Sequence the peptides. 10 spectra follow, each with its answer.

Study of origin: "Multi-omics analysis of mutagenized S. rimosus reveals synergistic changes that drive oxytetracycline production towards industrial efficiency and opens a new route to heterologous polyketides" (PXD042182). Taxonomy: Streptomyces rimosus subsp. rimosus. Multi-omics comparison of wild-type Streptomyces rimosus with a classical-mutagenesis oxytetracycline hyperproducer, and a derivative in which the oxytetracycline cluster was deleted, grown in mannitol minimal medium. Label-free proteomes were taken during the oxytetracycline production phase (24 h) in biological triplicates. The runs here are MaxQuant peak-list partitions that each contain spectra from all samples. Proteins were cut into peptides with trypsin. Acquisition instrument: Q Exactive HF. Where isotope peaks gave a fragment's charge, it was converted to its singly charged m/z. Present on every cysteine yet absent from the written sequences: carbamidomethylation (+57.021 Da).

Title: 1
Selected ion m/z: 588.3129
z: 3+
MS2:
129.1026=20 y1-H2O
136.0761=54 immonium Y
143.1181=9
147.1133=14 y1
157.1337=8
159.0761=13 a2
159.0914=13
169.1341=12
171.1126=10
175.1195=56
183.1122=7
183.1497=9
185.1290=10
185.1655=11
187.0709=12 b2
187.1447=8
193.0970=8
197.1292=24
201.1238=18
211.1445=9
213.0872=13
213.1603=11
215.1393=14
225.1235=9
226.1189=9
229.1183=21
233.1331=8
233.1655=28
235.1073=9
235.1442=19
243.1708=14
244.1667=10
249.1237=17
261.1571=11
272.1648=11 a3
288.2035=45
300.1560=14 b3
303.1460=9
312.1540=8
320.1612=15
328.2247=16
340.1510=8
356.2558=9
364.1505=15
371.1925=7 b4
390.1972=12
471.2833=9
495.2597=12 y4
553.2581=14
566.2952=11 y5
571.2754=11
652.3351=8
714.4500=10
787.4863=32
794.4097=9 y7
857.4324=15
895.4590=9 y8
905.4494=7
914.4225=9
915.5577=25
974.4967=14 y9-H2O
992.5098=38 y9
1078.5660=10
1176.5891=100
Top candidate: GEIASTVLPTDLAGYQK
Chance of being right: 99%
Competing matches: none in contention
Mods: none | Formula: C78H127N19O27 | Precursor mass error: +1.1 ppm | Bond coverage: 9 of 16 | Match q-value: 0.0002 | From protein: D,D-dipeptide-binding periplasmic protein DdpA (ddpA1, A0ABY3YYQ5) | Order not shown by the fragments: G1-E2, S5-L8, D11-L12, G14-Q16

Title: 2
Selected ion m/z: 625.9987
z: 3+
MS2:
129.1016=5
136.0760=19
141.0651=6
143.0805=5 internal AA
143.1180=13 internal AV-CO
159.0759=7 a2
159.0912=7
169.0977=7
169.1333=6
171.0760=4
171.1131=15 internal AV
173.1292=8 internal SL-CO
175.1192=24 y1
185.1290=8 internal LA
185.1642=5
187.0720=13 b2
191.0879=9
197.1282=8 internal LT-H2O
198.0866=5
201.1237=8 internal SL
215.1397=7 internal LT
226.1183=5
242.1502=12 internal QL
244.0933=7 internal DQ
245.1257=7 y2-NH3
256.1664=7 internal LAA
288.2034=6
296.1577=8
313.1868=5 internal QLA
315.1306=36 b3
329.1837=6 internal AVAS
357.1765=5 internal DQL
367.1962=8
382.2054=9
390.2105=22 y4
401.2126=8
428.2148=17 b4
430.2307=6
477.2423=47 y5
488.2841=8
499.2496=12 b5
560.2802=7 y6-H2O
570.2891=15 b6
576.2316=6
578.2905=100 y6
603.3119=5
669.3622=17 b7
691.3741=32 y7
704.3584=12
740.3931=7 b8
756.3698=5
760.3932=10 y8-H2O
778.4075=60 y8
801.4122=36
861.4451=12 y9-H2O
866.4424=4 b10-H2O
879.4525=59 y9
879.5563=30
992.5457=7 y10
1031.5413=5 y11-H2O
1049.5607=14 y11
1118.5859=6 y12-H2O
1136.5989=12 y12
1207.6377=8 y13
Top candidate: ADQLAAVASGLTSLTSGASR
Chance of being right: 99%
Competing matches: none in contention
Mods: none | Formula: C77H134N24O30 | Precursor mass error: +2.4 ppm | Bond coverage: 16 of 19 | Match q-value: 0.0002 | Order not shown by the fragments: A1-D2, G17-S19

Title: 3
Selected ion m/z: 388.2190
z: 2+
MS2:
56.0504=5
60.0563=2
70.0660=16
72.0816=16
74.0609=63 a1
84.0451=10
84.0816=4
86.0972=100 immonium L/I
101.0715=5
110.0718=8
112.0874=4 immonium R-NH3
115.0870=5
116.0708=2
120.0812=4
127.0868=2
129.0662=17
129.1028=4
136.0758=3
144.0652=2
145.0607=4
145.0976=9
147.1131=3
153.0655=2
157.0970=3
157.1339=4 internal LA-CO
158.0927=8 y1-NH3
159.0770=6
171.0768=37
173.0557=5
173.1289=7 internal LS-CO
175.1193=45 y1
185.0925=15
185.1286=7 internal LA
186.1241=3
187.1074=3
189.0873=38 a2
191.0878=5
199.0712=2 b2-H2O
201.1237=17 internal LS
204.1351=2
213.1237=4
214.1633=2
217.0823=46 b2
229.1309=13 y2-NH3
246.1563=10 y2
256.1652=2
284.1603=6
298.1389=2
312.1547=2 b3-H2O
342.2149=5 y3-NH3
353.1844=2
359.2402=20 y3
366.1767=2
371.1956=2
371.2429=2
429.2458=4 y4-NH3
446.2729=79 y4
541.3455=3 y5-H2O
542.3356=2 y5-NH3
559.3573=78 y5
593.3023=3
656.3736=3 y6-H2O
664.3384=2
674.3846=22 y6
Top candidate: TDLSLAR
Chance of being right: 99%
Competing matches: none in contention
Mods: none | Formula: C32H58N10O12 | Precursor mass error: -0.2 ppm | Bond coverage: 6 of 6 | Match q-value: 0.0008 | From protein: Acyl-CoA dehydrogenase, middle domain (SRIMR7_00525, A0ABY3YSB8) | Order not shown by the fragments: none

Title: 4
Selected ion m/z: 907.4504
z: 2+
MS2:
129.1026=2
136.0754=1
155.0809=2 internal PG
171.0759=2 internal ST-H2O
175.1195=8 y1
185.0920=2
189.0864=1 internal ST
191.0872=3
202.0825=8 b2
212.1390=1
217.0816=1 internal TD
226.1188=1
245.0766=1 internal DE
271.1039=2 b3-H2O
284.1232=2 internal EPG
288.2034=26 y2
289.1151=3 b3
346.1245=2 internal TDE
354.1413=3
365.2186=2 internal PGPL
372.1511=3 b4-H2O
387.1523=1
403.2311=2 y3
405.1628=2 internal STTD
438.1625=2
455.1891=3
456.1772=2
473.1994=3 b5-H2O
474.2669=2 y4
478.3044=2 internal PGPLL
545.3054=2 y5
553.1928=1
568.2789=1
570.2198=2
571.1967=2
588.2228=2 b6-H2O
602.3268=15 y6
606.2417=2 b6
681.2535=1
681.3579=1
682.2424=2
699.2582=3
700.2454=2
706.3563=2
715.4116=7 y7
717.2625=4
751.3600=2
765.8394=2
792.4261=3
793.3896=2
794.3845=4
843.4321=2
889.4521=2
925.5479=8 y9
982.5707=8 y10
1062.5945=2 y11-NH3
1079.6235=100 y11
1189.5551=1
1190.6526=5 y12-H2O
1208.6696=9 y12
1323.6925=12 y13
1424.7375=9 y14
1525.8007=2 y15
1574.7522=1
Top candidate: SNSTTDEPGPLLGAADIR
Chance of being right: 99%
Competing matches: none in contention
Mods: none | Formula: C75H124N22O30 | Precursor mass error: +0.5 ppm | Bond coverage: 15 of 17 | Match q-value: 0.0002 | From protein: Ribosomal RNA small subunit methyltransferase A (rsmA, A0ABY3Z700) | Order not shown by the fragments: S1-N2, P10-L11

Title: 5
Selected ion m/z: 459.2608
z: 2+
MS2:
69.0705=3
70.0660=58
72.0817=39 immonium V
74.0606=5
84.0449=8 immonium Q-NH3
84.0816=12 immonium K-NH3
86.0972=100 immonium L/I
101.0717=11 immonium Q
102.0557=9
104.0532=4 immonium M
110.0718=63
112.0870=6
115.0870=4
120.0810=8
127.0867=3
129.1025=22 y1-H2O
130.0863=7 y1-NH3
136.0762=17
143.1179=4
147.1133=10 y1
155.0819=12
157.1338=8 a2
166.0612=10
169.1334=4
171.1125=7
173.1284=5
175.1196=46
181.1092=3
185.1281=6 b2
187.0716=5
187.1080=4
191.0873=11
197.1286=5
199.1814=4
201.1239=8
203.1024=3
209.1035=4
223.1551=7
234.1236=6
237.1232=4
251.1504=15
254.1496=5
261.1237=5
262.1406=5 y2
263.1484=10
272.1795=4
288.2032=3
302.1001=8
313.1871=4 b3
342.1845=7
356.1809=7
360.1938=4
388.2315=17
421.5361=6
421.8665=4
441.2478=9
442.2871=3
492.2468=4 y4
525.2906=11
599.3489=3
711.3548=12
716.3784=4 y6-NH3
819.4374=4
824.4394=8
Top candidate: IAQLMVDK
Chance of being right: 98%
Competing matches: none in contention
Mods: none | Formula: C40H72N10O12S | Precursor mass error: +2.0 ppm | Bond coverage: 5 of 7 | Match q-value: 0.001 | From protein: Acyl-CoA dehydrogenase (mmgC10, A0ABY3Z2E0) | Order not shown by the fragments: I1-A2, M5-V6

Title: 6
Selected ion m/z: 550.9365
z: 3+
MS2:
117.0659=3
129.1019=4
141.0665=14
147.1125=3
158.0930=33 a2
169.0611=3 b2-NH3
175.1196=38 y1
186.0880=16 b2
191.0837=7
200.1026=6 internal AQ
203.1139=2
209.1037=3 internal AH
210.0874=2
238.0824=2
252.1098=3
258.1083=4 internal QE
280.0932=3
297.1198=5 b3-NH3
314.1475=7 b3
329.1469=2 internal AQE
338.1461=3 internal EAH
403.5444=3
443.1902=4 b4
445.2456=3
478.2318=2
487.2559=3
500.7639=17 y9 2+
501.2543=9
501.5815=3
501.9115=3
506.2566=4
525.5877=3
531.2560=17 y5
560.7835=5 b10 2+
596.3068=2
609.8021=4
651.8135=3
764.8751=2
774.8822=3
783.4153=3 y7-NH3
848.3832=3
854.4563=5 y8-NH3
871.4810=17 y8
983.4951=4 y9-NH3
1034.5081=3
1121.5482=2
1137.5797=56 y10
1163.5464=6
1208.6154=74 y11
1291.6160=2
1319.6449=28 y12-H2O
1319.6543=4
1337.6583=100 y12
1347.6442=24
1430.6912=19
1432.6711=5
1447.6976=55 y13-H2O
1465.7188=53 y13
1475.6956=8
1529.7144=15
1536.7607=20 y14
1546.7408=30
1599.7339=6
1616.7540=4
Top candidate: NAQEAHEAIRPSGDR
Chance of being right: 99%
Competing matches: none in contention
Mods: none | Formula: C66H107N25O25 | Precursor mass error: +0.4 ppm | Bond coverage: 9 of 14 | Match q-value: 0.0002 | From protein: DNA topoisomerase 1 (topA, A0ABY3Z1Z7) | Order not shown by the fragments: A8-R10, P11-D14

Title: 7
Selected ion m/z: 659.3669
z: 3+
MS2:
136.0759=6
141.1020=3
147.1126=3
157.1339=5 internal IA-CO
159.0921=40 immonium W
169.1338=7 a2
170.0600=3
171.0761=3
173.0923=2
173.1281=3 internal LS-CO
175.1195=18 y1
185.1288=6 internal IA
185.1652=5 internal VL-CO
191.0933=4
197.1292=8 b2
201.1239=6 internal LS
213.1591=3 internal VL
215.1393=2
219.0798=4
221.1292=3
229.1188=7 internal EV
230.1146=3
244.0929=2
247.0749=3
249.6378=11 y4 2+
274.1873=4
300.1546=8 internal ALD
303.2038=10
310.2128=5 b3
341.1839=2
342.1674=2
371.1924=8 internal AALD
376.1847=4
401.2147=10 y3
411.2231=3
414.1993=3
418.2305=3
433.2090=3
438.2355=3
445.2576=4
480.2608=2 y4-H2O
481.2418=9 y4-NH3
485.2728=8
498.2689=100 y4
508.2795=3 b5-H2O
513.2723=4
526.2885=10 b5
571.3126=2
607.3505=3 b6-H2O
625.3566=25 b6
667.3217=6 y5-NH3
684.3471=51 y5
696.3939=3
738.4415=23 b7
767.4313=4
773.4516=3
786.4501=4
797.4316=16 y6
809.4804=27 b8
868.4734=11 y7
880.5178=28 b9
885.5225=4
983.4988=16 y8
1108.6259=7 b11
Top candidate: PVLSEVIAALDALWPPER
Chance of being right: 99%
Competing matches: none in contention
Mods: none | Formula: C92H146N22O26 | Precursor mass error: +0.5 ppm | Bond coverage: 14 of 17 | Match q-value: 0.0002 | From protein: GTP cyclohydrolase 1 type 2 homolog (SRIMR7_28880, A0ABY3Z816) | Order not shown by the fragments: P1-V2, S4-E5, P16-E17

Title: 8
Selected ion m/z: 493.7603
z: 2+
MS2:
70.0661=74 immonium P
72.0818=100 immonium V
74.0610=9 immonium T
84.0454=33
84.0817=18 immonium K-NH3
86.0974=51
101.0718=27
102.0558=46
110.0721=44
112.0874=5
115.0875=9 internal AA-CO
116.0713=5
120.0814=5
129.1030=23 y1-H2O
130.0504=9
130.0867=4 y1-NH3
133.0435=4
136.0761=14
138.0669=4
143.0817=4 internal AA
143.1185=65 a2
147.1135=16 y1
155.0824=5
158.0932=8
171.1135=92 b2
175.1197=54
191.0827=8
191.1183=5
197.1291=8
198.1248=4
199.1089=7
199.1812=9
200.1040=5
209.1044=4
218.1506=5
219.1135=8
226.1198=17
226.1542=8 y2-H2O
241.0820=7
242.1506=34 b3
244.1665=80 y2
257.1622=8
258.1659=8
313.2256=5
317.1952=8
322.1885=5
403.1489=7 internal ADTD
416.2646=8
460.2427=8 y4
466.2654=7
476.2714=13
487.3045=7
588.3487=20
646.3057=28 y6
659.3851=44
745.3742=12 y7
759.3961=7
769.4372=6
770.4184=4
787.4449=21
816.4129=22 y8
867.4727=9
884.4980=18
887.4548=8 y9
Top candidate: VAAVADTDPK
Chance of being right: 99%
Competing matches: none in contention
Mods: none | Formula: C42H71N11O16 | Precursor mass error: -2.0 ppm | Bond coverage: 7 of 9 | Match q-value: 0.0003 | From protein: Oxidoreductase YteT (yteT, A0ABY3YW95) | Order not shown by the fragments: A5-D6, T7-D8

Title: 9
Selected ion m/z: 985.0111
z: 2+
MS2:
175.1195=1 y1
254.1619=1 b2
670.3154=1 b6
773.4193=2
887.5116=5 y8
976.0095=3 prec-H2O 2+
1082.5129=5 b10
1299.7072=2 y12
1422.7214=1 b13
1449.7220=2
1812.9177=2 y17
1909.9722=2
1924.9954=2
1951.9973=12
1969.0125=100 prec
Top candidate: RPGETEPVTDVQIPFAGR
Chance of being right: 90%
Competing matches: none in contention
Mods: none | Formula: C86H137N25O28 | Precursor mass error: +0.6 ppm | Bond coverage: 6 of 17 | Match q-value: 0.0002 | From protein: Methanesulfonate monooxygenase (msuD2, A0ABY3ZEX7) | Order not shown by the fragments: G3-E6, P7-D10, V11-I13, P14-G17

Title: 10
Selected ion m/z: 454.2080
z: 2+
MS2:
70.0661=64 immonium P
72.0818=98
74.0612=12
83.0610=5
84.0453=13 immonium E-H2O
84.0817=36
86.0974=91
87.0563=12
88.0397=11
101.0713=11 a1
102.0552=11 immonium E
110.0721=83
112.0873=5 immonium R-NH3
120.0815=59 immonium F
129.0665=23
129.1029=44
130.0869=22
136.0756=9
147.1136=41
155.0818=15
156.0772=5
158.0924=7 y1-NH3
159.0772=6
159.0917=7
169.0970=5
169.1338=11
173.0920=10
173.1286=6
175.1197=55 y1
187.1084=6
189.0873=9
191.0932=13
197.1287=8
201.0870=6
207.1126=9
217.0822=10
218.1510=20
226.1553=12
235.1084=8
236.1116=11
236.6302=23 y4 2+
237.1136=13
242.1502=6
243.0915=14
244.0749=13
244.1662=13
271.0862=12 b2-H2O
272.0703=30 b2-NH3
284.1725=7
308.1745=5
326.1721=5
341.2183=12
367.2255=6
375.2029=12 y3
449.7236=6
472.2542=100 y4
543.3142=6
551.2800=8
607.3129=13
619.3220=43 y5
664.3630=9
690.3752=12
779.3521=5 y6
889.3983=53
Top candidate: QCFPAER
Chance of being right: 99%
Competing matches: none in contention
Mods: only the fixed ones | Formula: C38H58N12O12S | Precursor mass error: -0.4 ppm | Bond coverage: 5 of 6 | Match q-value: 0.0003 | From protein: Acetyltransferase (GNAT) family protein (SRIMR7_06550, A0ABY3YWB4) | Order not shown by the fragments: A5-E6